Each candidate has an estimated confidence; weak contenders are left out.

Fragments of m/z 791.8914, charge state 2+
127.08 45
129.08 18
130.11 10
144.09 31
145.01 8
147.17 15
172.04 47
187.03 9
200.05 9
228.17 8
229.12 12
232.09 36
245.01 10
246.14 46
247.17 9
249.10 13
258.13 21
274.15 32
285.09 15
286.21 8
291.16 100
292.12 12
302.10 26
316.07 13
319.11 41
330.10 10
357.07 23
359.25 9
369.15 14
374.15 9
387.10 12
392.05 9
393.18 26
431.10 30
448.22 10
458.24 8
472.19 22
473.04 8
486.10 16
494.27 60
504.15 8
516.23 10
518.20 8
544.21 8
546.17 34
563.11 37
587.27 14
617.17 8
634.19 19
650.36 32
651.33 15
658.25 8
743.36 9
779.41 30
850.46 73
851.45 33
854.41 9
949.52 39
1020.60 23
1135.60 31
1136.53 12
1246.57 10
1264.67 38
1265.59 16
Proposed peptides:
* [Carbamidomethyl]-NFEDAVAEGVTFVK, 70%
* something else, 30%
Precursor neutral mass: 1581.768 Da
Labelled peaks:
* 291.16 = a2
* 850.46 = y8
* 494.27 = y4
* 172.04 = b1
* 246.14 = y2
* 319.11 = b2
* 949.52 = y9
* 1264.67 = y12
* 563.11 = b4
* 546.17 = b4-NH3
* 851.45 = y8 isotope
* 650.36 = y6
* 1135.60 = y11
* 144.09 = a1
* 431.10 = b3-NH3
* 779.41 = y7
* 393.18 = y3
* 302.10 = b2-NH3
* 1020.60 = y10
* 634.19 = b5
* 129.08 = y1-H2O
* 1265.59 = y12 isotope
* 147.17 = y1
* 651.33 = y6 isotope
* 229.12 = y2-NH3
* 1136.53 = y11 isotope
* 1246.57 = y12-H2O
* 448.22 = b3
* 617.17 = b5-NH3
* 228.17 = y2-H2O

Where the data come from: Peptides were produced with trypsin as the protease. Fragmentation | HCD. Fragment tolerance: 0.5 m/z.